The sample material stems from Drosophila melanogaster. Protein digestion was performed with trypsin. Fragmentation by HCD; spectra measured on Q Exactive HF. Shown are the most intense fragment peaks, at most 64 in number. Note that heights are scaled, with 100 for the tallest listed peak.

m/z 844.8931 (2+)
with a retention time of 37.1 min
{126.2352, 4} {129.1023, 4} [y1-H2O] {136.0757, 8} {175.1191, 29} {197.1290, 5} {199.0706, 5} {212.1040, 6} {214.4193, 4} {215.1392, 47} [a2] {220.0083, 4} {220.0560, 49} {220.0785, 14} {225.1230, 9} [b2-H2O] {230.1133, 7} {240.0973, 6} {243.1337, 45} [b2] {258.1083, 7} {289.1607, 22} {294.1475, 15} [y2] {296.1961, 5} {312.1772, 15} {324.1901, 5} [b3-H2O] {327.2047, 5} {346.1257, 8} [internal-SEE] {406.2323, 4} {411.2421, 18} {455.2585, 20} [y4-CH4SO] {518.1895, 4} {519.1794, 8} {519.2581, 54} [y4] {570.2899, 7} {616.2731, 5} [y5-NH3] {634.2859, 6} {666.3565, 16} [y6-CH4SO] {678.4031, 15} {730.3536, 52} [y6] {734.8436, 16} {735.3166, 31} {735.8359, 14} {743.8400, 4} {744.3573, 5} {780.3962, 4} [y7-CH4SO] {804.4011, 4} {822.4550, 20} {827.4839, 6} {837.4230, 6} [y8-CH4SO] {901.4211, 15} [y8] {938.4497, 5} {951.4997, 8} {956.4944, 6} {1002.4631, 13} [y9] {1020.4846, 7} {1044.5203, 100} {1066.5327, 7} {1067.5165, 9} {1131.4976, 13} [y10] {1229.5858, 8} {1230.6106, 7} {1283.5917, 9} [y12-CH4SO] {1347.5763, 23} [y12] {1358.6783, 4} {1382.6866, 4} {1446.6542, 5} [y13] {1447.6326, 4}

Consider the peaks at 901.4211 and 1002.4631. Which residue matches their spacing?
Spacing 101.0420 -> threonine (T), residue mass 101.0477.

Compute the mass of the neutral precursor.
First m/z − 1.00728, then × 2: 1687.772 Da.

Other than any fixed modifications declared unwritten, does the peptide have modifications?
Yes, the peptide is modified: oxidation on M14.

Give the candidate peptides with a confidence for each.
ELVSEETGNPNPQM[Oxidation]K
Probability: 0.99

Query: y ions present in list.
y2, y4, y6, y8, y9, y10, y12 and y13.